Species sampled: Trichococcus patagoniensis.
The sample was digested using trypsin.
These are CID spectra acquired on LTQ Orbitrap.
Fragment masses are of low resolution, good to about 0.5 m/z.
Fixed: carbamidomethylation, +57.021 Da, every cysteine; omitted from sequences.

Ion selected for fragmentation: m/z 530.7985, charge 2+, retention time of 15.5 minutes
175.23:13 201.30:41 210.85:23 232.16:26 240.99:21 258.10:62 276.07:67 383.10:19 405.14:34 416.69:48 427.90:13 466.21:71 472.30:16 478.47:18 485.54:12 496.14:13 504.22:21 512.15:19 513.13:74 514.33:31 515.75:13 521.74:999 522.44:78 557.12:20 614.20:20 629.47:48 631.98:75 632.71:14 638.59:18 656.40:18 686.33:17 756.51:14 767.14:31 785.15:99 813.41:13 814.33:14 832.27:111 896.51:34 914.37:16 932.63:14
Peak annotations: 276.07 (y2); 405.14 (y3); 504.22 (y4); 832.27 (y7); 416.69 (y7(2+)); 466.21 (y8(2+)); 785.15 (b7); 258.10 (y2-H2O); 614.20 (y5-H2O); 210.85 (b2-H2O); 767.14 (b7-H2O); 896.51 (b8-H2O); 521.74 (prec-H2O(2+))
Rank 1: EVSIKVEEK
Chance of being right: 99%
Calculated monoisotopic mass: 1059.5812 Da; Mass error: +1.2 ppm; Bond coverage: 5 of 8; Organism: Trichococcus patagoniensis; Precursor neutral mass: 1059.582 Da; Order taken from the database: S3-K5, E8-K9